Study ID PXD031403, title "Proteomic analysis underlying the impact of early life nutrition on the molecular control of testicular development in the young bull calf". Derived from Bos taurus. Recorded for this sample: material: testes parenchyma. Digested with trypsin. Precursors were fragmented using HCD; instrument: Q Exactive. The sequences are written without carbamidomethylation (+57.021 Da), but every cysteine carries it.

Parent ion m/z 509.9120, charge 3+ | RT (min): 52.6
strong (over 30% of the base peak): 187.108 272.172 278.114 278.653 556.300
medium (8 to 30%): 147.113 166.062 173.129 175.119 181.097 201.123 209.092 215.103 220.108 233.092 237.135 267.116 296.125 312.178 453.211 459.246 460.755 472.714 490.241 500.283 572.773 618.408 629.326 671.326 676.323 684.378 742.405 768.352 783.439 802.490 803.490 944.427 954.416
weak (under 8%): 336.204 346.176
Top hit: QPSASLSDADPFHR
Conf.: 99%
Mods: none
Error: +1.8 ppm
Intensity explained: 33%
Bond coverage: 6 of 13
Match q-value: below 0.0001
Source protein: EMD protein (EMD, Q3SX08)
Location: 120-133
Stretches of unproven order: Q1-A4, S5-L6, S7-D10
What each peak is: y1 at 175.119; b2-NH3 at 209.092; y4++ at 278.653; b3-NH3 at 296.125; y2 at 312.178; b5-H2O at 453.211; y3 at 459.246; y8++ at 472.714; y4 at 556.300; y10++ at 572.773; b8-H2O at 768.352; y8 at 944.427; b10-H2O at 954.416